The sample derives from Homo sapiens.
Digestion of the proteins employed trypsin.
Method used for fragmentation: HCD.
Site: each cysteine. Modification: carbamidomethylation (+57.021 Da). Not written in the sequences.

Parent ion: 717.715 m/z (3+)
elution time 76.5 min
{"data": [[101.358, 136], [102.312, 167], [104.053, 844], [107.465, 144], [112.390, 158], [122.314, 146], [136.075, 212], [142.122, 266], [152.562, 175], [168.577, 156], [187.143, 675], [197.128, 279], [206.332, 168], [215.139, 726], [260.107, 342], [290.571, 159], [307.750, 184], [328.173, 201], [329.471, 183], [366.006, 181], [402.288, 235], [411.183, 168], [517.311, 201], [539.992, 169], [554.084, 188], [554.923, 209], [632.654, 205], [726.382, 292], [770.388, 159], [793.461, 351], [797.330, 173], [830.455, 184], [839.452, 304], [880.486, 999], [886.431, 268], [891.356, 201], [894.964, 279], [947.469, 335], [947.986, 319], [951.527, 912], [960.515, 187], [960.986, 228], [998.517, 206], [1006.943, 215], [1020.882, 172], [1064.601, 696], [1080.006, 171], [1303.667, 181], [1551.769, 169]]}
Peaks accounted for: 402.288 is y3, 517.311 is y4, 793.461 is y6, 880.486 is y7, 951.527 is y8, 1064.601 is y9, 839.452 is y14^2+, 215.139 is b2, 830.455 is y14-H2O^2+, 894.964 is y15-NH3^2+, 197.128 is b2-H2O, 328.173 is b3-H2O, 187.143 is a2, 260.107 is int MQ, 104.053 is immonium M, 136.075 is immonium Y
Leading candidate: LTMQN[Deamidated]LNDRLASYLDKVR [55%]; or ITMQN[Deamidated]LNDRLASYLDKVR [20%]; or ITMQNLN[Deamidated]DRLASYLDKVR [5%]; or ITMQNLNDR[Deamidated]LASYLDKVR [5%]